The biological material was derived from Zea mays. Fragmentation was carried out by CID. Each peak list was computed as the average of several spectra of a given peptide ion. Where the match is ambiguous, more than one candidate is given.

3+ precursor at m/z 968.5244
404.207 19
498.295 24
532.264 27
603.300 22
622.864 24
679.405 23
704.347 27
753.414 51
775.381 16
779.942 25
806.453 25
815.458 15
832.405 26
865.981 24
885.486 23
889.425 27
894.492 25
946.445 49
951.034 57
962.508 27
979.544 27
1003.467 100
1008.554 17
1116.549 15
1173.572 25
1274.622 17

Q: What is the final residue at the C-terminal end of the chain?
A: K = lysine.

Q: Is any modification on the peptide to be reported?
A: Negative.

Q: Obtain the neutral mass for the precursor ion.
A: 2902.551 Da, which is the difference m/z − 1.00728 multiplied by 3.

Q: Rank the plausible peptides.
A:
1. RLDIPSAPPIAILNSATGLGGGGATAGAAGEK (0.99)

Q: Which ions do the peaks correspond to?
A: 404.207 -> y4, 532.264 -> y6, 603.300 -> y7, 704.347 -> y8, 775.381 -> y9, 832.405 -> y10, 889.425 -> y11, 946.445 -> y12, 1003.467 -> y13, 1116.549 -> y14, 1173.572 -> y15, 1274.622 -> y16, 498.295 -> b4, 753.414 -> b7, 622.864 -> b12++, 679.405 -> b13++, 779.942 -> b15++, 815.458 -> b16++, 865.981 -> b17++, 894.492 -> b18++, 951.034 -> b19++, 979.544 -> b20++, 806.453 -> b16-H2O++, 885.486 -> b18-H2O++, 962.508 -> parent-H2O+++

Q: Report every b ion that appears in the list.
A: b4, b7, b12, b13, b15, b16, b17, b18, b19 and b20.

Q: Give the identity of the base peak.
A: The ion at m/z 1003.467 is y13, corresponding to the last 13 residues (GGGGATAGAAGEK), charge 1+.

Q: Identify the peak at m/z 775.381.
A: Ion: y9. m/z: 775.381. Corresponds to the last 9 residues (ATAGAAGEK), charge 1+.

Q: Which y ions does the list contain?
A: y4, y6, y7, y8, y9, y10, y11, y12, y13, y14, y15 and y16.